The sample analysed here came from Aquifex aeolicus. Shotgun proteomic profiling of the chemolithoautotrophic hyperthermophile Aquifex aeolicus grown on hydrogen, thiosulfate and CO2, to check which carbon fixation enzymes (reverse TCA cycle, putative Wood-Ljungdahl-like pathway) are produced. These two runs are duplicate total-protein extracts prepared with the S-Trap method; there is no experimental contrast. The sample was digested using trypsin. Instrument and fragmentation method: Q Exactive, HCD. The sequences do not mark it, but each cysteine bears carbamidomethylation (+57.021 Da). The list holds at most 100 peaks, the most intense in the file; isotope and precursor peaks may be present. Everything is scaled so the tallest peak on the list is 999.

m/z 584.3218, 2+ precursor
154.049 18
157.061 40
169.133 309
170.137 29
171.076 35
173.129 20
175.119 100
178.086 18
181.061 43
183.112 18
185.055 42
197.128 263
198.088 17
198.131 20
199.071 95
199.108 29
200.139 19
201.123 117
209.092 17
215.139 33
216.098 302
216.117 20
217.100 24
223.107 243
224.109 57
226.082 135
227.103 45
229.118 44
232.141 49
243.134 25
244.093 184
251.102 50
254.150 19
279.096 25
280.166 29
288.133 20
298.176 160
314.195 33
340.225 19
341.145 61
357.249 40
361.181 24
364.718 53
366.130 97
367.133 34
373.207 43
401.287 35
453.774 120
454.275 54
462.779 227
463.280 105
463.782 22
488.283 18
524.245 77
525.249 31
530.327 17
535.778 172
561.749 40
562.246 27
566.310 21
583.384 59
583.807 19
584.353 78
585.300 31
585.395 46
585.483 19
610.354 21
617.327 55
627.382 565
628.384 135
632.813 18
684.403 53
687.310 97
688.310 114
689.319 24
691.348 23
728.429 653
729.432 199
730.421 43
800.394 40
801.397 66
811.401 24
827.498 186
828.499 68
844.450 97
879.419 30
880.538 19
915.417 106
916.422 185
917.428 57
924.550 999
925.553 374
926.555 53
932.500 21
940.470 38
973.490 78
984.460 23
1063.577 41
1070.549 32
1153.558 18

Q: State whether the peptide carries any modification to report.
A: No, none.

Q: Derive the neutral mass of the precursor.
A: Applying (m/z − 1.00728) × 2 yields 1166.629 Da.

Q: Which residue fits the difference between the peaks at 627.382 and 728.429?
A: The step is 101.047; threonine (T) has residue mass 101.048 and matches it.

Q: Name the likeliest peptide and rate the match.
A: NEPVTPELIR
Probability: 99%

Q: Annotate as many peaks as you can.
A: 169.133 PV-CO internal | 170.137 PV-CO internal isotope | 173.129 VT-CO internal | 175.119 y1 | 183.112 VT-H2O internal | 197.128 PV internal | 198.131 PV internal isotope | 199.108 TP internal | 201.123 VT internal | 209.092 EP-H2O internal | 215.139 EL-CO internal | 216.098 a2 | 217.100 a2 isotope | 226.082 b2-H2O | 227.103 EP internal | 243.134 EL internal | 244.093 b2 | 280.166 PVT-H2O internal | 298.176 PVT internal | 314.195 y5++ | 341.145 b3 | 364.718 y6++ | 401.287 y3 | 453.774 y8-H2O++ | 454.275 y8-H2O++ isotope | 462.779 y8++ | 463.280 y8++ isotope | 463.782 y8++ 2nd isotope | 530.327 y4 | 610.354 y5-NH3 | 627.382 y5 | 628.384 y5 isotope | 728.429 y6 | 729.432 y6 isotope | 827.498 y7 | 828.499 y7 isotope | 924.550 y8 | 925.553 y8 isotope | 926.555 y8 2nd isotope

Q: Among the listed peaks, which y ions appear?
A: y1, y3, y4, y5, y6, y7 and y8.